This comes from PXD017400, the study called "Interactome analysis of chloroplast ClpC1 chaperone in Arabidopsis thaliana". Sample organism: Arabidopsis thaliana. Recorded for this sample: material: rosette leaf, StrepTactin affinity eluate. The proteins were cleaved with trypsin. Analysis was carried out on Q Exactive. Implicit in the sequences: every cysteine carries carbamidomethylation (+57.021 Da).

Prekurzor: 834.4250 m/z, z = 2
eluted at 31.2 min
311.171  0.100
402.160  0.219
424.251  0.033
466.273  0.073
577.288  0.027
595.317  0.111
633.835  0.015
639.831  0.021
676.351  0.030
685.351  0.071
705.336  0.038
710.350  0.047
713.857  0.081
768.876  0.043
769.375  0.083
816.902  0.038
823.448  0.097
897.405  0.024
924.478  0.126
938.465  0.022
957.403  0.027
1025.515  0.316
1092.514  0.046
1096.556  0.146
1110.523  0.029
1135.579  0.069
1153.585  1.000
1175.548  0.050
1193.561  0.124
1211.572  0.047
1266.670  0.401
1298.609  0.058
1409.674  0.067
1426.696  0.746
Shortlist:
* LQCIGATTLDEYRK | toss-up
* LQCIGATTIDEYRK | toss-up
Precursor neutral mass: 1666.835 Da
Peak annotations (best match): 466.273 [y(3)] | 577.288 [y(10)^2] | 595.317 [y(4)] | 633.835 [y(11)^2] | 705.336 [y(12)-NH3^2] | 710.350 [y(5)] | 713.857 [y(12)^2] | 768.876 [y(13)-H2O^2] | 769.375 [y(13)-NH3^2] | 924.478 [y(7)] | 1025.515 [y(8)] | 1096.556 [y(9)] | 1135.579 [y(10)-H2O] | 1153.585 [y(10)] | 1266.670 [y(11)] | 1409.674 [y(12)-NH3] | 1426.696 [y(12)]